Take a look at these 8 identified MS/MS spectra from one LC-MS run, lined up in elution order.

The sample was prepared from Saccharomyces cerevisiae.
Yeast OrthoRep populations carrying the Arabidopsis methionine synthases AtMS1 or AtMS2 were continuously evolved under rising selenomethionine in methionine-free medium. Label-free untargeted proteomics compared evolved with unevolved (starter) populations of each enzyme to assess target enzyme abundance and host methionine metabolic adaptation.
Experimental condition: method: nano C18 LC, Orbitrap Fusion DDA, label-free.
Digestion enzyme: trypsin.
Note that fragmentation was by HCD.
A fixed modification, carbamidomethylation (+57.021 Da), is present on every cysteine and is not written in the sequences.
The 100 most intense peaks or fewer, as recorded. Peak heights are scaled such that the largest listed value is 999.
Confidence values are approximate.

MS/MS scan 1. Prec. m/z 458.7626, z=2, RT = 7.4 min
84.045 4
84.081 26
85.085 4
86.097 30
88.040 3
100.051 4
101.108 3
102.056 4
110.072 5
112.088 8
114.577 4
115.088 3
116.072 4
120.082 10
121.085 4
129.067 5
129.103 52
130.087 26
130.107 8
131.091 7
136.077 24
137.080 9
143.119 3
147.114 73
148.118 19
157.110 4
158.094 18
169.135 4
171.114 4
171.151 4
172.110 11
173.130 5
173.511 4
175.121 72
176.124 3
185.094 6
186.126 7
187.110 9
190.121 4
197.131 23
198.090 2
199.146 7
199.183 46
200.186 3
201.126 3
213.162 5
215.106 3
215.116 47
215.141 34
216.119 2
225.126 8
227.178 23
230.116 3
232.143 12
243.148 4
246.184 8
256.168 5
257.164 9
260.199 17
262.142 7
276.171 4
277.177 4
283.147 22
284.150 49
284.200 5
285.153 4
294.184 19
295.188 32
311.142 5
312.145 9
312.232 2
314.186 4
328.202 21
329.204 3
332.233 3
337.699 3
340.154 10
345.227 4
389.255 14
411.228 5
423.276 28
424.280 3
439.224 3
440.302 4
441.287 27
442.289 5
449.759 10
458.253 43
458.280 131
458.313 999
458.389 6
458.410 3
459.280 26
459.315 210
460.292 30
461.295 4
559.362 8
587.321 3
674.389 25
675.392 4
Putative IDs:
1) EIDVAGGKK: very strong, 99%
PTMs: none
Molecular formula: C39H69N11O14
Calculated monoisotopic mass: 915.5025 Da
Marked peaks: 147.114 (y1) | 332.233 (y3) | 389.255 (y4) | 559.362 (y6) | 674.389 (y7) | 337.699 (y7++) | 129.103 (y1-H2O) | 130.087 (y1-NH3) | 225.126 (b2-H2O) | 340.154 (b3-H2O) | 439.224 (b4-H2O) | 102.056 (a1) | 215.141 (a2) | 449.759 (precursor-H2O++) | 243.148 (internal GGK) | 314.186 (internal AGGK) | 84.045 (immonium E-H2O) | 84.081 (immonium K-NH3) | 86.097 (immonium L/I) | 88.040 (immonium D) | 101.108 (immonium K) | 85.085 (immonium K-NH3 isotope) | 130.107 (y1-H2O isotope) | 131.091 (y1-NH3 isotope) | 148.118 (y1 isotope) | 675.392 (y7 isotope)

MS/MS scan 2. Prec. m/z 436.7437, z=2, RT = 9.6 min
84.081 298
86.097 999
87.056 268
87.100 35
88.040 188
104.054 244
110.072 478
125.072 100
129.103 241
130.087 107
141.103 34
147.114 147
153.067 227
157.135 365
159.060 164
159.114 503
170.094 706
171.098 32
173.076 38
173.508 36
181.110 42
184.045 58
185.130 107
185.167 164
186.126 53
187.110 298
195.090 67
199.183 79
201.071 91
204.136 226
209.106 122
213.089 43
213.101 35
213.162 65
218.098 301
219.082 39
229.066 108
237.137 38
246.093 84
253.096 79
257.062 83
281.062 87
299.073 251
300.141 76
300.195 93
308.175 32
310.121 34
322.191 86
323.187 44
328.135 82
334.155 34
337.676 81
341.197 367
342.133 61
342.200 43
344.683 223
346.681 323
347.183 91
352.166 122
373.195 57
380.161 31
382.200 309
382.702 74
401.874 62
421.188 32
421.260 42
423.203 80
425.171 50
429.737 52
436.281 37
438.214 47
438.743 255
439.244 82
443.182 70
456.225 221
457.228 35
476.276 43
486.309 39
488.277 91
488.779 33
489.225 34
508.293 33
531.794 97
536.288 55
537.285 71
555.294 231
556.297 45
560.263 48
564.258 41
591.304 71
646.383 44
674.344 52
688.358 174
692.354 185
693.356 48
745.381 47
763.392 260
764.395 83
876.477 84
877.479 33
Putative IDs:
1) ALPDETVK: very strong, 99%
PTMs: none
Molecular formula: C38H65N9O14
Calculated monoisotopic mass: 871.4651 Da
Marked peaks: 147.114 (y1) | 476.276 (y4) | 591.304 (y5) | 688.358 (y6) | 344.683 (y6++) | 185.130 (b2) | 129.103 (y1-H2O) | 130.087 (y1-NH3) | 157.135 (a2) | 84.081 (immonium K-NH3) | 86.097 (immonium L/I) | 88.040 (immonium D) | 87.100 (immonium L/I isotope)

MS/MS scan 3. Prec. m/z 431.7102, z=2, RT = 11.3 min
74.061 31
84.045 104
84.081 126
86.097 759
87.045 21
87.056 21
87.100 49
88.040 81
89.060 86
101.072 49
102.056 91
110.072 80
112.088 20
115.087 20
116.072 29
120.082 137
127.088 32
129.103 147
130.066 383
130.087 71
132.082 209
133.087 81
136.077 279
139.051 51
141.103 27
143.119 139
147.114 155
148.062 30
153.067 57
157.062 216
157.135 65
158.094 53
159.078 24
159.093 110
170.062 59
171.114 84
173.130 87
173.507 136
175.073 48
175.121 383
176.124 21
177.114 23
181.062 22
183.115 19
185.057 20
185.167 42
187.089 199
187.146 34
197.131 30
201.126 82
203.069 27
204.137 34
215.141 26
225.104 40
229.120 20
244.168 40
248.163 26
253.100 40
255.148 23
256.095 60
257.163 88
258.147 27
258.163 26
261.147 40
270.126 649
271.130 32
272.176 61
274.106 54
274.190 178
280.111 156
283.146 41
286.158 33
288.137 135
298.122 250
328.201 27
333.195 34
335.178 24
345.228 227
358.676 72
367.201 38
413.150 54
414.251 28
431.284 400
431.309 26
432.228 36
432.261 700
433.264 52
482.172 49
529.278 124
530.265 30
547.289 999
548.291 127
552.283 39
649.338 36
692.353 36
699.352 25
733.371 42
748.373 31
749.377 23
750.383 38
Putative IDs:
1) EWDSAVR: strong, 95%
PTMs: none
Molecular formula: C37H55N11O13
Calculated monoisotopic mass: 861.3981 Da
Marked peaks: 175.121 (y1) | 274.190 (y2) | 345.228 (y3) | 547.289 (y5) | 733.371 (y6) | 158.094 (y1-NH3) | 257.163 (y2-NH3) | 328.201 (y3-NH3) | 414.251 (y4-H2O) | 529.278 (y5-H2O) | 530.265 (y5-NH3) | 358.676 (y6-NH3++) | 298.122 (b2-H2O) | 413.150 (b3-H2O) | 102.056 (a1) | 288.137 (a2) | 256.095 (internal DSA-H2O) | 258.147 (internal SAV) | 274.106 (internal DSA) | 84.045 (immonium E-H2O) | 88.040 (immonium D) | 112.088 (immonium R-NH3) | 159.093 (immonium W) | 176.124 (y1 isotope) | 548.291 (y5 isotope)

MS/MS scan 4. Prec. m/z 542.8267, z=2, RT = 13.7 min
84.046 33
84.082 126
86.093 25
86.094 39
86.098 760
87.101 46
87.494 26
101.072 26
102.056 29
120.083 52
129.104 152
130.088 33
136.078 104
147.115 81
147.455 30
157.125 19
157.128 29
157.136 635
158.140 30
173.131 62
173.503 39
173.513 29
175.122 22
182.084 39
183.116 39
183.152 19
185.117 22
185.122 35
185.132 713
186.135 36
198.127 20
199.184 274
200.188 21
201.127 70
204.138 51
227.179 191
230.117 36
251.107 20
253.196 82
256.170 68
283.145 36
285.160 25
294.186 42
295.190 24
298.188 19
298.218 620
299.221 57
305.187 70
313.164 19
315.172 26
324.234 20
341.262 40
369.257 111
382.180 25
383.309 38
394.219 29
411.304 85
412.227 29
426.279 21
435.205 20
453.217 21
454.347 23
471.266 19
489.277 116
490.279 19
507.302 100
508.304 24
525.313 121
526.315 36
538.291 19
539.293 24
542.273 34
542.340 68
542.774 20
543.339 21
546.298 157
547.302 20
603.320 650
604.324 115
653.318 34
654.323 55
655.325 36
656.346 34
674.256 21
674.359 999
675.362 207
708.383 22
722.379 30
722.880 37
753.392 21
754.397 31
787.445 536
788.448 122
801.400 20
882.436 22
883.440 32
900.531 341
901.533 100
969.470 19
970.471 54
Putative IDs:
1) AILLAGGPSTGK: very strong, 99%
PTMs: none
Molecular formula: C48H85N13O15
Calculated monoisotopic mass: 1083.6288 Da
Marked peaks: 147.115 (y1) | 204.138 (y2) | 305.187 (y3) | 489.277 (y5) | 546.298 (y6) | 603.320 (y7) | 674.359 (y8) | 787.445 (y9) | 900.531 (y10) | 185.132 (b2) | 298.218 (b3) | 411.304 (b4) | 129.104 (y1-H2O) | 130.088 (y1-NH3) | 471.266 (y5-H2O) | 656.346 (y8-H2O) | 157.136 (a2) | 383.309 (a4) | 199.184 (internal IL-CO) | 227.179 (internal IL) | 283.145 (internal AGGP) | 84.082 (immonium K-NH3) | 86.098 (immonium L/I) | 87.101 (immonium L/I isotope) | 158.140 (a2 isotope) | 186.135 (b2 isotope) | 200.188 (internal IL-CO isotope) | 299.221 (b3 isotope) | 490.279 (y5 isotope) | 547.302 (y6 isotope) | 604.324 (y7 isotope) | 675.362 (y8 isotope) | 788.448 (y9 isotope) | 901.533 (y10 isotope)

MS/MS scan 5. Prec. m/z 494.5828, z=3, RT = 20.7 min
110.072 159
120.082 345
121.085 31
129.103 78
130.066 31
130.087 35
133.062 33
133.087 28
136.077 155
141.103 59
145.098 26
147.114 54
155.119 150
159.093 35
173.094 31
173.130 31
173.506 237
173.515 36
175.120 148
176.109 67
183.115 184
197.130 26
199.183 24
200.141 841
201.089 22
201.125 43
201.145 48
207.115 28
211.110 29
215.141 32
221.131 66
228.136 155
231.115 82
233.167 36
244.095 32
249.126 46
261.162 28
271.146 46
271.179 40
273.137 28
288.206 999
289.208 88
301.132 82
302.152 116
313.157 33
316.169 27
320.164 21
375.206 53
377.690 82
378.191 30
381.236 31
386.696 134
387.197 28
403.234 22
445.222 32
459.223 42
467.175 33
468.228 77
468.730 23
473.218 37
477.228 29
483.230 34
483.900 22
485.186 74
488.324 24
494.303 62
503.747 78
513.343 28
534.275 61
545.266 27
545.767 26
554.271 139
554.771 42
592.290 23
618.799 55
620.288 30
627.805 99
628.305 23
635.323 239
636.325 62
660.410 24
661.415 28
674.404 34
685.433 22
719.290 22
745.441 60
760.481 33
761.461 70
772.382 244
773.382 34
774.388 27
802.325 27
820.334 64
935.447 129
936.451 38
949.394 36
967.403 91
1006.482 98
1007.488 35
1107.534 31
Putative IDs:
1) NLFTAYHTMDIR: very strong, 99%
PTMs: none
Molecular formula: C66H100N18O19S
Calculated monoisotopic mass: 1480.7133 Da
Marked peaks: 175.120 (y1) | 288.206 (y2) | 403.234 (y3) | 534.275 (y4) | 635.323 (y5) | 772.382 (y6) | 386.696 (y6++) | 935.447 (y7) | 468.228 (y7++) | 1006.482 (y8) | 503.747 (y8++) | 1107.534 (y9) | 554.271 (y9++) | 627.805 (y10++) | 228.136 (b2) | 375.206 (b3) | 271.179 (y2-NH3) | 377.690 (y6-H2O++) | 545.266 (y9-H2O++) | 618.799 (y10-H2O++) | 211.110 (b2-NH3) | 459.223 (b4-NH3) | 200.141 (a2) | 145.098 (internal TA-CO) | 173.094 (internal TA) | 221.131 (internal FT-CO) | 231.115 (internal FT-H2O) | 233.167 (internal LF-CO) | 249.126 (internal FT) | 261.162 (internal LF) | 273.137 (internal YH-CO) | 301.132 (internal YH) | 302.152 (internal FTA-H2O) | 320.164 (internal FTA) | 473.218 (internal TAYH) | 483.230 (internal FTAY) | 485.186 (internal HTMD) | 110.072 (immonium H) | 120.082 (immonium F) | 136.077 (immonium Y) | 121.085 (immonium F isotope) | 201.145 (a2 isotope) | 289.208 (y2 isotope) | 378.191 (y6-H2O++ isotope) | 387.197 (y6++ isotope) | 468.730 (y7++ isotope) | 545.767 (y9-H2O++ isotope) | 554.771 (y9++ isotope) | 628.305 (y10++ isotope) | 636.325 (y5 isotope) | 773.382 (y6 isotope) | 774.388 (y6 2nd isotope) | 936.451 (y7 isotope) | 1007.488 (y8 isotope)

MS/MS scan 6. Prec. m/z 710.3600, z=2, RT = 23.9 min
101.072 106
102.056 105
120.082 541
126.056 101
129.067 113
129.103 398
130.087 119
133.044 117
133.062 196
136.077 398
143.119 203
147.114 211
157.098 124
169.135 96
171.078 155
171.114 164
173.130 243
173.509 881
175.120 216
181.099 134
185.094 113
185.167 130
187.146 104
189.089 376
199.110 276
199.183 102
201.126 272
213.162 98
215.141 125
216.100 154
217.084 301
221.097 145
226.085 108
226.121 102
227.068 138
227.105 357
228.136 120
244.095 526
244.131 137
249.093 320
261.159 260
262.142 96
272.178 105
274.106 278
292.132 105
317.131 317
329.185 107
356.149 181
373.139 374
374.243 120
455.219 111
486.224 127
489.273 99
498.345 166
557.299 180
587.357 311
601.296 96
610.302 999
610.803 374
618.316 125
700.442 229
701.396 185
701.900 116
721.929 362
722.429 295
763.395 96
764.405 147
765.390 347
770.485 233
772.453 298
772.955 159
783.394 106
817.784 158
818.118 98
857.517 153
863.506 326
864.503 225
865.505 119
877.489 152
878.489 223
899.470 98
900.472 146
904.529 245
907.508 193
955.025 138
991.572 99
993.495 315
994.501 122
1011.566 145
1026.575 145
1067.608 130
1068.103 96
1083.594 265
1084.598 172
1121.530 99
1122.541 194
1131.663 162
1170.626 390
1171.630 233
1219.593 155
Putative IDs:
1) LSPEEVFEQVDK: very strong, 99%
PTMs: none
Molecular formula: C63H98N14O23
Calculated monoisotopic mass: 1418.6929 Da
Marked peaks: 147.114 (y1) | 262.142 (y2) | 489.273 (y4) | 618.316 (y5) | 765.390 (y6) | 993.495 (y8) | 1122.541 (y9) | 1219.593 (y10) | 610.302 (y10++) | 201.126 (b2) | 129.103 (y1-H2O) | 130.087 (y1-NH3) | 244.131 (y2-H2O) | 601.296 (y10-H2O++) | 173.130 (a2) | 356.149 (internal PEE) | 455.219 (internal PEEV) | 101.072 (immonium Q) | 102.056 (immonium E) | 120.082 (immonium F) | 610.803 (y10++ isotope) | 994.501 (y8 isotope)

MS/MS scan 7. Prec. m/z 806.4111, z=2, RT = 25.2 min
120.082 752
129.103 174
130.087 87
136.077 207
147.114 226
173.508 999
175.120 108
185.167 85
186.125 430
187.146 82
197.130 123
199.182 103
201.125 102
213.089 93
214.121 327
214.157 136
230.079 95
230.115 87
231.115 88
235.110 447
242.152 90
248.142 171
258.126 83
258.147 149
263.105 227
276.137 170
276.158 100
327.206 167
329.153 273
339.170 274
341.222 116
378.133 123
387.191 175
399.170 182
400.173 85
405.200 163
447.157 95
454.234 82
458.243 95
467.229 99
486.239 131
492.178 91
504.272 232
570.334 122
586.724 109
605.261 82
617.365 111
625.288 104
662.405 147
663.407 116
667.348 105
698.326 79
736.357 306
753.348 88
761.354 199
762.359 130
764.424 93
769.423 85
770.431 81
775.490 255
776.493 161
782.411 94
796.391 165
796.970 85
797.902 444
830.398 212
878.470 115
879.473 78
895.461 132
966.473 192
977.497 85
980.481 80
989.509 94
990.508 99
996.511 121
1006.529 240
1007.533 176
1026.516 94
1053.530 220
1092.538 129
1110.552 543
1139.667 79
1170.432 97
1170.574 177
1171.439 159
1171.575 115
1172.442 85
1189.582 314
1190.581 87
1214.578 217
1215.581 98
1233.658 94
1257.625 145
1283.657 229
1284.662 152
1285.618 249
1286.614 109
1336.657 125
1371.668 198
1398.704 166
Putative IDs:
1) NVLASFNIQTFDDK: very strong, 99%
PTMs: none
Molecular formula: C72H110N18O24
Calculated monoisotopic mass: 1610.7940 Da
Marked peaks: 147.114 (y1) | 625.288 (y5) | 753.348 (y6) | 980.481 (y8) | 1214.578 (y10) | 1285.618 (y11) | 1398.704 (y12) | 214.121 (b2) | 327.206 (b3) | 129.103 (y1-H2O) | 130.087 (y1-NH3) | 186.125 (a2) | 797.902 (precursor-NH3++) | 378.133 (internal FDD) | 120.082 (immonium F) | 1215.581 (y10 isotope) | 1286.614 (y11 isotope)

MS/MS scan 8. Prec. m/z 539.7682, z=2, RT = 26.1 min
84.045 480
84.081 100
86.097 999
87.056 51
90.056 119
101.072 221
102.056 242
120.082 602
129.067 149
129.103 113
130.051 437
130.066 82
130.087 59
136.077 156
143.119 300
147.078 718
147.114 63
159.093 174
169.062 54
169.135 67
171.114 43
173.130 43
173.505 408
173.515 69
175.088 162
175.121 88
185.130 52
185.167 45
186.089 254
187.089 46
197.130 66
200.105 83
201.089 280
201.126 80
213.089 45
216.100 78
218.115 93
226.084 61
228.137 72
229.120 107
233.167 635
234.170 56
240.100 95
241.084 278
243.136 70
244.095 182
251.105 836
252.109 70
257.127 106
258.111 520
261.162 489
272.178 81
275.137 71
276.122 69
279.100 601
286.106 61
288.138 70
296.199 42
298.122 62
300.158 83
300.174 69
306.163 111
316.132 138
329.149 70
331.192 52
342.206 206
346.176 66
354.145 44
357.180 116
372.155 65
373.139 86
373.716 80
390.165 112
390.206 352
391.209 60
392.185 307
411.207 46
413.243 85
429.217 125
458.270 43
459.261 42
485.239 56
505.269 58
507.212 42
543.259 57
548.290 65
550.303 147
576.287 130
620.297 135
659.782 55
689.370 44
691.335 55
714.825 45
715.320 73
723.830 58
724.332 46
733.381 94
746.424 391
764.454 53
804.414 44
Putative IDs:
1) FLEWLNEQ: very strong, 99%
PTMs: none
Molecular formula: C51H71N11O15
Calculated monoisotopic mass: 1077.5131 Da
Marked peaks: 147.078 (y1) | 276.122 (y2) | 390.165 (y3) | 261.162 (b2) | 390.206 (b3) | 576.287 (b4) | 689.370 (b5) | 129.067 (y1-H2O) | 130.051 (y1-NH3) | 258.111 (y2-H2O) | 372.155 (y3-H2O) | 373.139 (y3-NH3) | 485.239 (y4-H2O) | 233.167 (a2) | 548.290 (a4) | 357.180 (internal LNE) | 411.207 (internal LEW-H2O) | 429.217 (internal LEW) | 543.259 (internal EWLN) | 84.045 (immonium E-H2O) | 86.097 (immonium L/I) | 87.056 (immonium N) | 101.072 (immonium Q) | 102.056 (immonium E) | 120.082 (immonium F) | 159.093 (immonium W) | 234.170 (a2 isotope) | 391.209 (b3 isotope)